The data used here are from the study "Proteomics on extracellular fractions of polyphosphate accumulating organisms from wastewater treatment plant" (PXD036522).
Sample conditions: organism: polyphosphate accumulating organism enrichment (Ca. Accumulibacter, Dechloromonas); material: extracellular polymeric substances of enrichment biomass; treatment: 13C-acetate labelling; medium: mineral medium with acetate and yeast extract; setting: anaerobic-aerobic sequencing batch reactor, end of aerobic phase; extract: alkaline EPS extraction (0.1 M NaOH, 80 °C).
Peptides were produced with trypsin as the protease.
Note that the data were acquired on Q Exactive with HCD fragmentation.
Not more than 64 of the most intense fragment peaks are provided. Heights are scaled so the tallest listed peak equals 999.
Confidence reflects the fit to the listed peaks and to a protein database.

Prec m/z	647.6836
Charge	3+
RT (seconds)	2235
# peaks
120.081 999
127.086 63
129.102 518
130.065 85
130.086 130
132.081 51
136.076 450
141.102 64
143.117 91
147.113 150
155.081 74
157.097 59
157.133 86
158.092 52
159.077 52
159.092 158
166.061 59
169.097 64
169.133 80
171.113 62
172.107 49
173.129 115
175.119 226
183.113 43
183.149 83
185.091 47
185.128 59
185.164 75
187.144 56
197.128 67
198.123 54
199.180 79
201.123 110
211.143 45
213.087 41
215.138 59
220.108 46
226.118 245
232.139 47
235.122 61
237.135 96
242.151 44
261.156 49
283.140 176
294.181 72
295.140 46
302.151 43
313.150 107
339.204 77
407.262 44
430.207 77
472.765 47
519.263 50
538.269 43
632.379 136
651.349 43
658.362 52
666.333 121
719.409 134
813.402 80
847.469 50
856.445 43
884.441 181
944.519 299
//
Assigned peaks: 147.113 -> y1 +K; 294.181 -> y2 +F; 407.262 -> y3 +L; 632.379 -> y5 +PQ; 719.409 -> y6 +S; 847.469 -> y7 +Q; 944.519 -> y8 +P; 472.765 -> y8^2; 237.135 -> b2 +VH; 519.263 -> b5 +PGQ; 666.333 -> b6 +F; 813.402 -> b7 +F; 884.441 -> b8 +A; 129.102 -> y1-H2O; 130.086 -> y1-NH3; 856.445 -> a8; 283.140 -> int(PGQ); 295.140 -> int(PQS-H2O); 313.150 -> int(PQS); 339.204 -> int(LPQ); 430.207 -> int(PGQF); 651.349 -> int(PQSPQL); 120.081 -> immonium F
Candidate: VHPGQFFALPQSPQLFK, high, 99%
PTMs: none
Formula: C94H137N23O22
Monoisotopic mass: 1940.0309 Da
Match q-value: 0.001
Measured neutral mass: 1940.029 Da
Stretches of unproven order: V1-H2, P3-Q5, P13-Q14